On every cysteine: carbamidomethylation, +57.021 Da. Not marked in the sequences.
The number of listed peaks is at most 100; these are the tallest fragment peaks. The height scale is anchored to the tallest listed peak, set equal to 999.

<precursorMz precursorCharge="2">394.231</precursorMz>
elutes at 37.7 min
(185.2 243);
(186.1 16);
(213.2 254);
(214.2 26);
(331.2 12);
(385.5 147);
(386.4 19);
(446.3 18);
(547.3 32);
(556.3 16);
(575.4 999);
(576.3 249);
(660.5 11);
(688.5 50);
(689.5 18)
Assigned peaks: 575.4 is y5+, 688.5 is y6+ +I, 213.2 is b2+ +VI, 185.2 is a2+, 385.5 is precursor-H2O++, 576.3 is y5+ 13C, 689.5 is y6+ 13C
Match: VIEDLAK [strong] or VIELEGK [very weak]
Molecular formula: C35H62N8O12 | Explained intensity: 93% | Bonds covered: 2 of 6 | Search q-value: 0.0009 | Observed mass: 786.447 Da | Residues whose order the peaks leave open: E3-K7

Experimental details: The biological source of the sample is Magallana gigas. Sample details: material: gill mitochondria; extract: phosphoprotein-enriched mitochondrial proteins. The peptides come from proteins digested with trypsin. Spectra were acquired by CID fragmentation. The fragment scans are low resolution (about ±0.5 m/z).